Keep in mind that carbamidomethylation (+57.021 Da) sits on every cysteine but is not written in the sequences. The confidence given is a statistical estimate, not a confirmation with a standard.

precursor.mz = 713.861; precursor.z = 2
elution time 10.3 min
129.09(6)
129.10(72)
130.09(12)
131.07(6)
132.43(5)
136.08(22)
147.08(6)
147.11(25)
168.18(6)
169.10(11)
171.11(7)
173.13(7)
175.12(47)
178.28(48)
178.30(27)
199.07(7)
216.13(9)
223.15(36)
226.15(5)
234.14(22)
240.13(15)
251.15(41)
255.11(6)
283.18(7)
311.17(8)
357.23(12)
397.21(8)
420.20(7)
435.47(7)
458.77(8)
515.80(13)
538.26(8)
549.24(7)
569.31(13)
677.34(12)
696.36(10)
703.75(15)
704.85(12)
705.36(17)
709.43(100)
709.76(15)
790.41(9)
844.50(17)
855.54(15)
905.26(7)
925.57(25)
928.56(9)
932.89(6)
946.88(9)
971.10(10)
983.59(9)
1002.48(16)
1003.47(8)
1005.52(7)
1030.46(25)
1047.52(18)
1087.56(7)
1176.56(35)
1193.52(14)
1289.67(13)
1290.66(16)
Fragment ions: 175.12 -> y1, 223.15 -> a2, 251.15 -> b2, 420.20 -> y3, 549.24 -> y4, 677.34 -> y5, 704.85 -> parent-H2O(2+), 705.36 -> parent-NH3(2+), 1047.52 -> y8, 1176.56 -> y9, 1289.67 -> y10
Proposed sequence: HLEEQLKEMNR (high)
Mods: none
Intensity explained: 25%
Bonds covered: 7 of 10
Species: Mus musculus
Neutral mass: 1425.707 Da
Residues the ladder does not order: E4-L6, M9-N10
Probably co-isolated: SIRPDNMSEYSK, charge 2, m/z 713.84; its peaks: 147.11 -> y1, 234.14 -> y2, 357.23 -> b3, 397.21 -> y3, 1030.46 -> b9, 1193.52 -> b10

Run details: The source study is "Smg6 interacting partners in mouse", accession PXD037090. Origin (species): Mus musculus. The sample: material: chromatoid body from testis; genotype: control (Smg6 floxed, Ngn3-Cre negative); extract: DDX4 immunoprecipitation (chromatoid body isolation). For digestion, trypsin was used. Acquisition: HCD on LTQ Orbitrap Elite.